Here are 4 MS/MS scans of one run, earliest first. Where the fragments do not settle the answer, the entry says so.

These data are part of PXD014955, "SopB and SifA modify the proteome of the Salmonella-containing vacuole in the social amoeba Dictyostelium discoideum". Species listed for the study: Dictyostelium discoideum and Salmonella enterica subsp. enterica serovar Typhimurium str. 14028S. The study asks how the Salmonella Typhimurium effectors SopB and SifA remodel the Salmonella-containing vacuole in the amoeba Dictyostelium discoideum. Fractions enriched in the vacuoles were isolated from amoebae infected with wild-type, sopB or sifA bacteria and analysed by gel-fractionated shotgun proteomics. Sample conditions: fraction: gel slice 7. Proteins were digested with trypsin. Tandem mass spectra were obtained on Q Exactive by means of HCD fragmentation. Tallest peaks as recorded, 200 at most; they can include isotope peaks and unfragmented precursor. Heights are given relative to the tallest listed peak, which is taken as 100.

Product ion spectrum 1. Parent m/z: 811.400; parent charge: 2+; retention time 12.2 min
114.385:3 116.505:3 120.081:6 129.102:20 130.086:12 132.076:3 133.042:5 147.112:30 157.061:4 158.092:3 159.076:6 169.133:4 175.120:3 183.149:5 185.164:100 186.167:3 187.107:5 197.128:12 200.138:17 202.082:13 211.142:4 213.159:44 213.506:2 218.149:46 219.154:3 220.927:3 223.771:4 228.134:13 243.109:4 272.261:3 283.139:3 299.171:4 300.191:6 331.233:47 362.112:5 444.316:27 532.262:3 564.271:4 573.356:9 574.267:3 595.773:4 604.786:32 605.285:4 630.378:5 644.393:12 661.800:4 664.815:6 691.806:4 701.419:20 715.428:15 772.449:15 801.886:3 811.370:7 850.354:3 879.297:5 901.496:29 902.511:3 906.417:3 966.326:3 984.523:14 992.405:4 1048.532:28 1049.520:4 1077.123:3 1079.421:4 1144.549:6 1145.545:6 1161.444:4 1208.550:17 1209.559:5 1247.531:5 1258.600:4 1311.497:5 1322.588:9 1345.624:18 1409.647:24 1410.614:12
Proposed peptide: IVSNC[+57.0215]M[+15.9949]EAAE[+57.0215]ILAK
Confidence: 75%
Also possible: IVSNC[+57.0215]M[+15.9949]E[+57.0215]AAEILAK, 10%
The peaks do not settle the modification site.
Peak assignments (best match): 129.102: y1-H2O, 130.086: y1-NH3, 133.042: C(cam) immonium, 147.112: y1, 185.164: a2, 186.167: a2 isotope, 187.107: int VS, 200.138: y2-H2O, 202.082: int SN, 213.159: b2, 218.149: y2, 219.154: y2 isotope, 300.191: b3, 331.233: y3, 362.112: int SNC[+57.0215], 444.316: y4, 574.267: b5, 595.773: y10-H2O++, 604.786: y10++, 605.285: y10++ isotope, 630.378: y5, 661.800: y11++, 701.419: y6, 772.449: y7, 850.354: b7, 901.496: y8, 992.405: b9, 1048.532: y9, 1161.444: b10-NH3, 1208.550: y10, 1209.559: y10 isotope, 1258.600: y11-CH4SO, 1322.588: y11, 1409.647: y12

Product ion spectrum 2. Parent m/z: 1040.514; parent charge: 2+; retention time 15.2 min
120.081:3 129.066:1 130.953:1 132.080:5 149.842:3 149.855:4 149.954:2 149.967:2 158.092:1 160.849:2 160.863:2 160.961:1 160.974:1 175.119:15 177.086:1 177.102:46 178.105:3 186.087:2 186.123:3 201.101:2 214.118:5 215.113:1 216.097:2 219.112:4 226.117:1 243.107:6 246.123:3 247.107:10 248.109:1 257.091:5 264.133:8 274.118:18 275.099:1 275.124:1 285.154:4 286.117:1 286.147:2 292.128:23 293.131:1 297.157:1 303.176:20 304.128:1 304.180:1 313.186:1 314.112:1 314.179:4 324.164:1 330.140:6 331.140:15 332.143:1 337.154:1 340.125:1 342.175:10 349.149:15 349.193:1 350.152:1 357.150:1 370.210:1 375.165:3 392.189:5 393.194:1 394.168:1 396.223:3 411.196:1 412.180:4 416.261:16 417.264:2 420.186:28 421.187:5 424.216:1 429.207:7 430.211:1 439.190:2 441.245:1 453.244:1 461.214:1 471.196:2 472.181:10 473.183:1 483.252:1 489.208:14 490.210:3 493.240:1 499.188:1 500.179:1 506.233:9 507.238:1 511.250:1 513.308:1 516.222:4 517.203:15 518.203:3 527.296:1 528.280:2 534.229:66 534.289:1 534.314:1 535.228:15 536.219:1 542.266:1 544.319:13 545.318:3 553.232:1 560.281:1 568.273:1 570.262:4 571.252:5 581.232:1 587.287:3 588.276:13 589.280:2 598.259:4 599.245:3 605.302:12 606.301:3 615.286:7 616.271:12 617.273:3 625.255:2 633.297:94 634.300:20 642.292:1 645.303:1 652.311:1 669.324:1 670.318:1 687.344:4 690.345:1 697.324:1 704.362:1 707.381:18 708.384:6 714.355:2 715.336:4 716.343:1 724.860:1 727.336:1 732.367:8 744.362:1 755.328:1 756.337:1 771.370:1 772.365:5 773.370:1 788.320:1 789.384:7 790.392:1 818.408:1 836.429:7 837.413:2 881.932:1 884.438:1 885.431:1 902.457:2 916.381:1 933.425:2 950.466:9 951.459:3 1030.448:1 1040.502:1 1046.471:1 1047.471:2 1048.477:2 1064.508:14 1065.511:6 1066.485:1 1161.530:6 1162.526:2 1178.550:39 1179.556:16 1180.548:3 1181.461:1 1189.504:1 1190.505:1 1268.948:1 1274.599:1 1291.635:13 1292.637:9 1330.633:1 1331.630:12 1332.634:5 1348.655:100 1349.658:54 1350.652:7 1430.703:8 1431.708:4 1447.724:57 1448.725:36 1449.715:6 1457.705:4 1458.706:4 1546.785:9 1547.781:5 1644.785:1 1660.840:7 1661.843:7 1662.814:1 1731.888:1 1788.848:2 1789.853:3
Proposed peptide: [+57.0215]-FSGANVVGLNNNEYQIQR
Confidence: 25%
Also possible: nothing close
Peak assignments: 120.081: F immonium, 129.066: int GA, 158.092: y1-NH3, 175.119: y1, 177.102: a1, 178.105: a1 isotope, 186.087: int AN, 186.123: int NV-CO, 214.118: int NV, 216.097: int SGA, 243.107: int GAN, 264.133: a2, 274.118: b2-H2O, 285.154: int ANV, 286.147: y2-NH3, 292.128: b2, 293.131: b2 isotope, 303.176: y2, 304.180: y2 isotope, 313.186: int NVV, 330.140: int SGAN, 331.140: b3-H2O, 332.143: b3-H2O isotope, 342.175: int LNN, 349.149: b3, 350.152: b3 isotope, 370.210: int QIQ, 392.189: a4, 393.194: a4 isotope, 416.261: y3, 417.264: y3 isotope, 420.186: b4, 421.187: b4 isotope, 506.233: a5, 507.238: a5 isotope, 516.222: b5-H2O, 517.203: b5-NH3, 518.203: b5-NH3 isotope, 527.296: y4-NH3, 534.229: b5, 535.228: b5 isotope, 544.319: y4, 545.318: y4 isotope, 605.302: a6, 606.301: a6 isotope, 615.286: b6-H2O, 616.271: b6-NH3, 617.273: b6-NH3 isotope, 633.297: b6, 634.300: b6 isotope, 707.381: y5, 708.384: y5 isotope, 714.355: b7-H2O, 715.336: b7-NH3, 716.343: b7-NH3 isotope, 732.367: b7, 771.370: b8-H2O, 772.365: b8-NH3, 773.370: b8-NH3 isotope, 789.384: b8, 790.392: b8 isotope, 818.408: y6-H2O, 836.429: y6, 950.466: y7, 1064.508: y8, 1065.511: y8 isotope, 1161.530: y9-NH3, 1162.526: y9-NH3 isotope, 1178.550: y9, 1179.556: y9 isotope, 1274.599: y10-NH3, 1291.635: y10, 1292.637: y10 isotope, 1330.633: y11-H2O, 1331.630: y11-NH3, 1332.634: y11-NH3 isotope, 1348.655: y11, 1349.658: y11 isotope, 1350.652: y11 2nd isotope, 1430.703: y12-NH3, 1431.708: y12-NH3 isotope, 1447.724: y12, 1448.725: y12 isotope, 1546.785: y13, 1547.781: y13 isotope, 1660.840: y14, 1661.843: y14 isotope

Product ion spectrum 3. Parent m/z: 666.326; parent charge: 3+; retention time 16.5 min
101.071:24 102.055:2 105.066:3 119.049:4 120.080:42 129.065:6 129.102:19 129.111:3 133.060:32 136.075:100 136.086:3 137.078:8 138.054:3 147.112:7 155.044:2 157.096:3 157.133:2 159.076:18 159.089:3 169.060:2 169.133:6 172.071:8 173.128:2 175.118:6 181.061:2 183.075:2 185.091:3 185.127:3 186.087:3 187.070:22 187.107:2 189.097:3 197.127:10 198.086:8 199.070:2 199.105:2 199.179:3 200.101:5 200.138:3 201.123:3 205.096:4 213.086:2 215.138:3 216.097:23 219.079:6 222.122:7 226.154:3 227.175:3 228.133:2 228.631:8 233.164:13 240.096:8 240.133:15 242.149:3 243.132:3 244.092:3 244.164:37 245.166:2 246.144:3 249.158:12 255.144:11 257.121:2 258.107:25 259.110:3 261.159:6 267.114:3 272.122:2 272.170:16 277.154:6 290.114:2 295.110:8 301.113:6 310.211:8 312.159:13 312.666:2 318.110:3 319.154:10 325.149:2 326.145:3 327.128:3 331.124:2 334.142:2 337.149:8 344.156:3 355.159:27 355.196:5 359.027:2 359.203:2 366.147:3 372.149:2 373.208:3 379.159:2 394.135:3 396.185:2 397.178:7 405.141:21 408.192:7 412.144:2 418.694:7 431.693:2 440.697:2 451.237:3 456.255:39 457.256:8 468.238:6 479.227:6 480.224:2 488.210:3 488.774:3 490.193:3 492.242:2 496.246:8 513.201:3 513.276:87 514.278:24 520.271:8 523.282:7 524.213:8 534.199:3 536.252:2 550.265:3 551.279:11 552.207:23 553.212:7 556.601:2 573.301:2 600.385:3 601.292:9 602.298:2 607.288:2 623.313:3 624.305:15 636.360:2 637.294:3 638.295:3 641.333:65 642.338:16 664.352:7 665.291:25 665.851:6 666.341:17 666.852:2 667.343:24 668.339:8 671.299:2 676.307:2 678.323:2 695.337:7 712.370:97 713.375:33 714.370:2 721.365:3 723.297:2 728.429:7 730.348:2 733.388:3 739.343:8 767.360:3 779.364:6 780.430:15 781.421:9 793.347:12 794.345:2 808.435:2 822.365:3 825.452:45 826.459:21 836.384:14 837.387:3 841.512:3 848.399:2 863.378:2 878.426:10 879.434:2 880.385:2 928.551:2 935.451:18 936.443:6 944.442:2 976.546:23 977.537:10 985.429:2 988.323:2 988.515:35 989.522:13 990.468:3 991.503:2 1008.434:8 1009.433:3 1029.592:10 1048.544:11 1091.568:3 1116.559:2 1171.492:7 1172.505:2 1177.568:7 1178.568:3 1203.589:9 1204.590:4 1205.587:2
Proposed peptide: DAAM[+15.9949]FIQSQYLAQGPSPR isolated at M+1
Confidence: 99%
Also possible: nothing close
PTMs: oxidation on M4
Peak assignments: 101.071: Q immonium, 120.080: F immonium, 136.075: Y immonium, 137.078: Y immonium isotope, 157.096: int PS-CO, 157.133: int LA-CO, 159.076: a2, 169.060: b2-H2O, 175.118: y1, 185.091: int PS, 185.127: int LA, 186.087: int QG, 187.070: b2, 198.086: int QS-H2O, 200.101: int AQ, 216.097: int QS, 219.079: int AM[+15.9949], 228.631: y4++, 233.164: int FI-CO, 240.096: b3-H2O, 242.149: int IQ, 249.158: int YL-CO, 255.144: y2-NH3, 257.121: int AQG, 258.107: b3, 259.110: b3 isotope, 261.159: int FI, 267.114: int M[+15.9949]F-CO, 272.170: y2, 277.154: int YL, 290.114: int AAM[+15.9949], 295.110: int M[+15.9949]F, 326.145: int QSQ-H2O, 344.156: int QSQ, 359.203: y3, 366.147: int AM[+15.9949]F, 379.159: int SQY, 405.141: b4, 408.192: int M[+15.9949]FI, 456.255: y4, 457.256: y4 isotope, 479.227: int AM[+15.9949]FI, 488.210: b5-CH4SO, 492.242: int SQYL, 496.246: y5-NH3, 513.276: y5, 514.278: y5 isotope, 524.213: a5, 534.199: b5-H2O, 536.252: int M[+15.9949]FIQ, 552.207: b5, 553.212: b5 isotope, 601.292: b6-CH4SO, 602.298: b6-CH4SO isotope, 624.305: y6-NH3, 641.333: y6, 642.338: y6 isotope, 695.337: y7-NH3, 712.370: y7, 713.375: y7 isotope, 793.347: b7, 794.345: b7 isotope, 808.435: y8-NH3, 825.452: y8, 826.459: y8 isotope, 880.385: b8, 944.442: b9-CH4SO, 988.515: y9, 989.522: y9 isotope, 1008.434: b9, 1009.433: b9 isotope, 1171.492: b10, 1172.505: b10 isotope

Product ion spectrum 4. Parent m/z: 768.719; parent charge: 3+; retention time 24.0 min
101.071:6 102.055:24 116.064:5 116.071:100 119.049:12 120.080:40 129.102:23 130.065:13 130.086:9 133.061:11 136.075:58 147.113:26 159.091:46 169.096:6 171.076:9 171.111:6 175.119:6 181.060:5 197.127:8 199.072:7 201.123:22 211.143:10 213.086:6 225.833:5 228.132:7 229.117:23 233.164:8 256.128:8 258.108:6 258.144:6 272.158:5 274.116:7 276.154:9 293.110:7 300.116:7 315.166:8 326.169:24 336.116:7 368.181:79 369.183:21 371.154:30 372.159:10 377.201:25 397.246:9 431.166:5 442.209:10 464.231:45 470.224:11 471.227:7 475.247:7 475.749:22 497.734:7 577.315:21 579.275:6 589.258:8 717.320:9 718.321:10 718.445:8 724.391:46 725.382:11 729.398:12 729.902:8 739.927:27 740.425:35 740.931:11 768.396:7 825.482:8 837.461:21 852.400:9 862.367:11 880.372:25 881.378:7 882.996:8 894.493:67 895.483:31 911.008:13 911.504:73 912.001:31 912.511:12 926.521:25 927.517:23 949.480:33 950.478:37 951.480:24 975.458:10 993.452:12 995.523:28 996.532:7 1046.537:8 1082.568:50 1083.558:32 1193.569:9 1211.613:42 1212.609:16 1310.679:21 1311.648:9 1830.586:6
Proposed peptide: WSSVGAEYIVESTGLFLSTEK isolated at M+1
Confidence: 99%
Also possible: nothing close
PTMs: none
Peak assignments: 102.055: E immonium, 120.080: F immonium, 129.102: y1-H2O, 130.065: y2-NH3++, 130.086: y1-NH3, 136.075: Y immonium, 147.113: y1, 159.091: W immonium, 228.132: int VGA, 258.108: int GAE, 258.144: y2-H2O, 272.158: int TGL, 274.116: b2, 276.154: y2, 315.166: int SVGA, 377.201: y3, 442.209: b4-H2O, 464.231: y4, 577.315: y5, 717.320: b7, 718.321: b7 isotope, 724.391: y6, 837.461: y7, 862.367: b8-H2O, 880.372: b8, 881.378: b8 isotope, 894.493: y8, 975.458: b9-H2O, 993.452: b9, 995.523: y9, 996.532: y9 isotope, 1082.568: y10, 1211.613: y11, 1212.609: y11 isotope, 1310.679: y12